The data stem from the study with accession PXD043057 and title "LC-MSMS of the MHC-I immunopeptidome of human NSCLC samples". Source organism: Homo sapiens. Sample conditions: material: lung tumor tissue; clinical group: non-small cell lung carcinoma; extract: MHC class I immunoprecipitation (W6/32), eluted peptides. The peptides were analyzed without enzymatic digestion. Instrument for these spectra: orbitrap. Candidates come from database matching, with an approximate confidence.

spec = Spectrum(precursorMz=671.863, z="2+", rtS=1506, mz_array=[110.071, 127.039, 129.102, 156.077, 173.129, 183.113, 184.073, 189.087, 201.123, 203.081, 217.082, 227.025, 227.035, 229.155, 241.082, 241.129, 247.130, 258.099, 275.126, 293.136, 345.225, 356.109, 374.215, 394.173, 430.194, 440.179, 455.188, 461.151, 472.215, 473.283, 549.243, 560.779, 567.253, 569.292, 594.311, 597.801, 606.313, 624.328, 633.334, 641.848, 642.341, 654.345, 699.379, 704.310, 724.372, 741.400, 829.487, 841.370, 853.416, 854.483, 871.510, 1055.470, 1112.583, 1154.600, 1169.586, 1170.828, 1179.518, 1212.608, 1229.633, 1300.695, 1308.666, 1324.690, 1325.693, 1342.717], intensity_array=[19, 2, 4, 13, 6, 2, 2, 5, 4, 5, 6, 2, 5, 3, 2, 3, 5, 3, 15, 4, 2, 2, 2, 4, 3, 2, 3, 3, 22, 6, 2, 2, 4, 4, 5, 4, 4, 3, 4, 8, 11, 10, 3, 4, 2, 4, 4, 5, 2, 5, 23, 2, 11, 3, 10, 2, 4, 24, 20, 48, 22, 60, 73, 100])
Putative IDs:
1. READLREQRGL, probable
Theoretical neutral mass: 1341.7113 Da | Intensity explained: 30% | Bond coverage: 6 of 10 | Measured neutral mass: 1341.711 Da
Assigned peaks: [(345.225, "y3"), (455.188, "b4-NH3"), (472.215, "b4"), (473.283, "y4"), (569.292, "b9-NH3++"), (597.801, "b10-NH3++"), (606.313, "b10++"), (724.372, "b6-NH3"), (741.400, "b6"), (853.416, "b7-NH3"), (854.483, "y7-NH3"), (871.510, "y7"), (1154.600, "b9"), (1169.586, "y10-NH3"), (1342.717, "p")]